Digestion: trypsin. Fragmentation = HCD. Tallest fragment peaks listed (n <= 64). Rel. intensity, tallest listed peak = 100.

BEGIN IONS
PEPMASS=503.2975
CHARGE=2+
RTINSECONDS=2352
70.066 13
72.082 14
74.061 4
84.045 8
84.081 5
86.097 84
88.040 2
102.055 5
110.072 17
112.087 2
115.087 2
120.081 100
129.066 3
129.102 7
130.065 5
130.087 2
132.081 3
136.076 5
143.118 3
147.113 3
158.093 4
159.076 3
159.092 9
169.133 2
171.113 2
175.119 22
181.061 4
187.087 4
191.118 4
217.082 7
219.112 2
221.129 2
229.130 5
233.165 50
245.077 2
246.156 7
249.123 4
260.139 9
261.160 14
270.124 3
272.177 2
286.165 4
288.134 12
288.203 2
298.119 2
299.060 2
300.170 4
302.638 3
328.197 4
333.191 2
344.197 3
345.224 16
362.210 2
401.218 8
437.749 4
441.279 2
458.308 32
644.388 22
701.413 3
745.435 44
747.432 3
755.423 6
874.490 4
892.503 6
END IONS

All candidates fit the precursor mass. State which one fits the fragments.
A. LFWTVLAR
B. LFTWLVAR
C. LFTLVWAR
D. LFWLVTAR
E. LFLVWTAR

The peptide is LFTWLVAR (B). Match counts for b and y ions: 6 for A, 9 for B, 7 for C, 5 for D and 5 for E.

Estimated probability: 99%
Interpreted peaks:
  72.08 Imm-V
  74.06 Imm-T
  86.10 Imm-L/I
  112.09 Imm-R-NH3
  120.08 Imm-F
  143.12 int(VA-CO)
  158.09 y1-NH3
  159.09 Imm-W
  171.11 int(VA)
  175.12 y1
  221.13 int(FT-CO)
  229.13 y2-NH3
  233.17 a2
  246.16 y2
  249.12 int(FT)
  260.14 int(TW-CO)
  261.16 b2
  270.12 int(TW-H2O)
  272.18 int(WL-CO)
  288.13 int(TW)
  300.17 int(WL)
  328.20 y3-NH3
  344.20 b3-H2O
  345.22 y3
  362.21 b3
  401.22 int(TWL)
  437.75 y7-H2O++
  441.28 y4-NH3
  458.31 y4
  644.39 y5
  745.44 y6
  874.49 y7-H2O
  892.50 y7